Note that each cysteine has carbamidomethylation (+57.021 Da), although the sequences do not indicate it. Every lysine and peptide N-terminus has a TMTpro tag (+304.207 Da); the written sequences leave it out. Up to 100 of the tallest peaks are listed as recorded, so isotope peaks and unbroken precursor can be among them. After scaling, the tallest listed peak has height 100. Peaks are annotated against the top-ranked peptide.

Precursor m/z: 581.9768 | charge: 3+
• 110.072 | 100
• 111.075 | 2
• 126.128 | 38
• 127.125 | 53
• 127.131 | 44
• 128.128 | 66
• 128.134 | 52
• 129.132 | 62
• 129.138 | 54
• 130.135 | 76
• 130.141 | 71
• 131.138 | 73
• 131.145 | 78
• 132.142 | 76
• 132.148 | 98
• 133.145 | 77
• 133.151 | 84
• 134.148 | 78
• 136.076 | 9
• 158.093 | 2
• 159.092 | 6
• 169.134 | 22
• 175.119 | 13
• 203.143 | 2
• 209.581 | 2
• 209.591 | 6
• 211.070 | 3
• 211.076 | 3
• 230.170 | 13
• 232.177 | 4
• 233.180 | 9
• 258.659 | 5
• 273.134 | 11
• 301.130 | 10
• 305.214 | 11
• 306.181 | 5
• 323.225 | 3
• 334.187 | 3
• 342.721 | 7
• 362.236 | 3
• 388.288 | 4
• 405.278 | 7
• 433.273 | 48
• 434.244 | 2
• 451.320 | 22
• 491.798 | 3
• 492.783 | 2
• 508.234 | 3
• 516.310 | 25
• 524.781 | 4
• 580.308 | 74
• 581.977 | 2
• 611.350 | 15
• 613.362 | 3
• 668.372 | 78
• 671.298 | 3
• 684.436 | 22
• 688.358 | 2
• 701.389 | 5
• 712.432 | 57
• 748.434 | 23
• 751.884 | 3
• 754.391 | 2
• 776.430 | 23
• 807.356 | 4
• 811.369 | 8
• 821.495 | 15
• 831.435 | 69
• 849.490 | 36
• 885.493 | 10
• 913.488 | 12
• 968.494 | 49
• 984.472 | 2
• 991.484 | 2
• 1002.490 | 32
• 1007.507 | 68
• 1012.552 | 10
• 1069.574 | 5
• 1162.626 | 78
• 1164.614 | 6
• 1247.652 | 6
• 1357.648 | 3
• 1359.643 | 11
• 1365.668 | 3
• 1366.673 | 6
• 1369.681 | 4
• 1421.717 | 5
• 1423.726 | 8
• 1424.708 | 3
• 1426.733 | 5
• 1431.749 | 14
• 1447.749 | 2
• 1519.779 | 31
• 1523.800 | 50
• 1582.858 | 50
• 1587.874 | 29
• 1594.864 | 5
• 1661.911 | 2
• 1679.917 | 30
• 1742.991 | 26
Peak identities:
451.320  y1 +K
611.350  y2 +C
306.181  y2²⁺
668.372  y3 +G
831.435  y4 +Y
968.494  y5 +H
1164.614  y7 +PV
433.273  b1 +Q
580.308  b2 +M[Oxidation]
776.430  b4 +PV
913.488  b5 +H
1247.652  y8-CH4SO
516.310  b2-CH4SO
613.362  b3-CH4SO
712.432  b4-CH4SO
849.490  b5-CH4SO
1012.552  b6-CH4SO
1069.574  b7-CH4SO
405.278  a1
748.434  a4
885.493  a5
581.977  p³⁺
334.187  PVH internal
110.072  imm(H)
136.076  imm(Y)
305.214  cleaved tag
126.128  tag reporter
127.125  tag reporter
127.131  tag reporter
128.128  tag reporter
128.134  tag reporter
129.132  tag reporter
129.138  tag reporter
130.135  tag reporter
130.141  tag reporter
131.138  tag reporter
131.145  tag reporter
132.142  tag reporter
132.148  tag reporter
133.145  tag reporter
133.151  tag reporter
134.148  tag reporter
111.075  imm(H) 13C
Candidates, best first:
* QM[Oxidation]PVHYGCK 99%
Modifications: oxidation on M2
Molecular formula: C64[13C]14H124N16[15N]4O20S2
Precursor error: -0.4 ppm
Cleavages seen: 7 of 8
From protein: 2-oxoisovalerate dehydrogenase subunit alpha (BCKDHA, A0A9F2RD76)
Protein positions: 199-207
Order not shown by the fragments: P3-V4

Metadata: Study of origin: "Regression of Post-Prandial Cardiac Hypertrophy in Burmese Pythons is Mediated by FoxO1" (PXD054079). The sample material stems from Python bivittatus. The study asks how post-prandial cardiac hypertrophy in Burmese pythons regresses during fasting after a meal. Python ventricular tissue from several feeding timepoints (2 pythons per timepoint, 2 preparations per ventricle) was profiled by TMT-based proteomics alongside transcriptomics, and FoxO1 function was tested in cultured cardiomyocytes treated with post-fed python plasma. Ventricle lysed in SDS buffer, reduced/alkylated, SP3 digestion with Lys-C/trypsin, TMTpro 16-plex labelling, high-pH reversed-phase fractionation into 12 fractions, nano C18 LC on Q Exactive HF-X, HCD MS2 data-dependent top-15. Experimental condition: material: heart ventricle tissue; mixed: pooled feeding timepoints (TMT multiplex). Proteolysis was carried out with trypsin. These spectra were measured on Q Exactive HF-X. Fragment peaks have been charge-reduced to 1+ wherever their charge could be determined.